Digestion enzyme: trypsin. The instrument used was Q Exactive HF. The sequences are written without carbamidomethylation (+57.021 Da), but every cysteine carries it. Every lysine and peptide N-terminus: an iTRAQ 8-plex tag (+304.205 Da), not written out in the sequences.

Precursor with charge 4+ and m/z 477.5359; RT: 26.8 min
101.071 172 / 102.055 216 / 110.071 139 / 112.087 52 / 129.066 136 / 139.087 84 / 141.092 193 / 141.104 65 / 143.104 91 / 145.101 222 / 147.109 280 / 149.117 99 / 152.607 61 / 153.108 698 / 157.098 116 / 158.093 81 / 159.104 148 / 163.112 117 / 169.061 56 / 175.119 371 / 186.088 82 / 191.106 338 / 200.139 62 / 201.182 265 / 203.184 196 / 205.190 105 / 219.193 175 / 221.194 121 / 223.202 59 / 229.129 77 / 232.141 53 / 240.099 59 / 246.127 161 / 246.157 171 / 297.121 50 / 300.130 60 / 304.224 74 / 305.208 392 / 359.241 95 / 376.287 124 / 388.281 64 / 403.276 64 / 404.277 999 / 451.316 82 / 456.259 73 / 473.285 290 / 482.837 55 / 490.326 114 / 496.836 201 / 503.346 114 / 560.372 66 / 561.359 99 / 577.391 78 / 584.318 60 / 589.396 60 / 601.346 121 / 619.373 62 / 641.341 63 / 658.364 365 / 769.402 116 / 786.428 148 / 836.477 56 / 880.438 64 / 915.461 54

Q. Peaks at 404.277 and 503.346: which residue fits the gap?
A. The gap amounts to 99.069; the matching residue is valine (V) at residue mass 99.068.

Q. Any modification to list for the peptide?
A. No, none.

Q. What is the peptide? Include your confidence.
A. VVGKEQGQNLAR (99%)

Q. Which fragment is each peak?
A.
ion	m/z
b1	404.277
y1	175.119
y6	658.364
y4	473.285
imm(E)	102.055
b4^2	496.836
imm(Q)	101.071
y2	246.157
y7	786.428
a1	376.287
y5	601.346
y7-NH3	769.402
b2	503.346
b5^2	561.359
y3	359.241
y1-NH3	158.093
y2-NH3	229.129
y4-NH3	456.259
b3	560.372
y6-NH3	641.341
int. GKE	619.373
y5-NH3	584.318
int. VGK	589.396
int. GQN	300.130
y8	915.461
imm(R-NH3)	112.087

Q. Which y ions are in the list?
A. y1, y2, y3, y4, y5, y6, y7 and y8.

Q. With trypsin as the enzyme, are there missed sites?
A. The number of missed sites is 1: after K4.

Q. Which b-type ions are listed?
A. b1, b2, b3, b4 and b5.

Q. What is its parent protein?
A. small monomeric GTPase (RAP1B, A0A8C2NE26), residues 125 to 136; it is shared, with other genes numbering 2.